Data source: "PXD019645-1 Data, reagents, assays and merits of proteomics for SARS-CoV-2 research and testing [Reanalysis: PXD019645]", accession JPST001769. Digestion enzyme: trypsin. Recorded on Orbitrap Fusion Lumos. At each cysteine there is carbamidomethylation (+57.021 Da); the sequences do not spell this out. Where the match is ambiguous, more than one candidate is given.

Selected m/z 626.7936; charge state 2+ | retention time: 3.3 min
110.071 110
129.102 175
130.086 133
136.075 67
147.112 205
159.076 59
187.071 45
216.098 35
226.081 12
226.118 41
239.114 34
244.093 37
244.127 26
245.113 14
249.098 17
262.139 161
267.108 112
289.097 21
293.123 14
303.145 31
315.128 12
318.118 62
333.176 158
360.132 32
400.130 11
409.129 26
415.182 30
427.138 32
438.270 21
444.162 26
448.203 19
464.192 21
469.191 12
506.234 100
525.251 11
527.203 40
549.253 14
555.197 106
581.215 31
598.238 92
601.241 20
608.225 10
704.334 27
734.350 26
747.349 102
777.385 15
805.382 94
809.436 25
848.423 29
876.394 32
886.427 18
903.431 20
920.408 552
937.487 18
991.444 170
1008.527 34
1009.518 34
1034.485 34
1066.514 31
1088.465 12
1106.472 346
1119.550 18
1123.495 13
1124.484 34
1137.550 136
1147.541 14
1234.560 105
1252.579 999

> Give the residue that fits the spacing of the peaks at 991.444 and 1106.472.
They sit 115.028 apart, and that matches aspartate (D) (residue mass 115.027).

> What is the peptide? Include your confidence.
{"DAYRPTTDADK": "99%"}

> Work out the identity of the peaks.
y1 147.112
y2 262.139
y3 333.176
y4 448.203
y5 549.253
y7 747.349
y9 1066.514
y10 1137.550
b2 187.071
b4 506.234
b6 704.334
b7 805.382
b8 920.408
b9 991.444
b10 1106.472
y1-H2O 129.102
y1-NH3 130.086
y2-H2O 244.127
y2-NH3 245.113
y8-NH3 886.427
y9-NH3²⁺ 525.251
y10-H2O 1119.550
b10-H2O 1088.465
a2 159.076
a7 777.385
precursor 1252.579
internal PTTD 415.182
internal PTTDAD 601.241
immonium Y 136.075
Probable co-eluting peptide: NEAQEEIYKK [z=2] - b2 244.093, b3 315.128, y3 438.270, y6 809.436, y8 1008.527